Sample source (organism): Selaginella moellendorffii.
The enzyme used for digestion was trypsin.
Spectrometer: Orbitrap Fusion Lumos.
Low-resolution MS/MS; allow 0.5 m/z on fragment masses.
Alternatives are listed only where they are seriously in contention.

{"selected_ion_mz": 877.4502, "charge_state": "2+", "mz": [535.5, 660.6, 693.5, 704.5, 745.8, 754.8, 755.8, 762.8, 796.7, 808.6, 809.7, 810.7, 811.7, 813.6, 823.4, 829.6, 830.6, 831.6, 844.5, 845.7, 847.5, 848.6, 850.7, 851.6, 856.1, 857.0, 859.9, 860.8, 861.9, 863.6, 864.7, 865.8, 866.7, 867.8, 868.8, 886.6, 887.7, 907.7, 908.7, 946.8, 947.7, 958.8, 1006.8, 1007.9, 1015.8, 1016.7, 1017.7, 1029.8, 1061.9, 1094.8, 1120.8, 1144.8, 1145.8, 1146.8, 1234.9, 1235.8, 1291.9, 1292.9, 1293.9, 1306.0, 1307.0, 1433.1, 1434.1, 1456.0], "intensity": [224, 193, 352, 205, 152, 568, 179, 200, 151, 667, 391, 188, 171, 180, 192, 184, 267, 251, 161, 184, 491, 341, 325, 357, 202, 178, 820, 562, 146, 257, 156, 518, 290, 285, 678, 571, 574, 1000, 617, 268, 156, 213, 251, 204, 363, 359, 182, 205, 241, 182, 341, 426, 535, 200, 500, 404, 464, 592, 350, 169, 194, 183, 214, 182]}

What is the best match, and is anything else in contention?
FVTTANNVVDSANVFR (secure, 99%)

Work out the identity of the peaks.
535.5 [y4]; 693.5 [y6]; 754.8 [y14^2]; 808.6 [y7]; 809.7 [y7 iso1]; 829.6 [b8-H2O]; 830.6 [b8-NH3]; 847.5 [b8]; 848.6 [b8 iso1]; 868.8 [precursor-H2O^2]; 907.7 [y8]; 908.7 [y8 iso1]; 946.8 [b9]; 947.7 [b9 iso1]; 1006.8 [y9]; 1007.9 [y9 iso1]; 1061.9 [b10]; 1120.8 [y10]; 1234.9 [y11]; 1235.8 [y11 iso1]; 1306.0 [y12]; 1433.1 [b14]

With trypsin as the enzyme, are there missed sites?
Count: 0.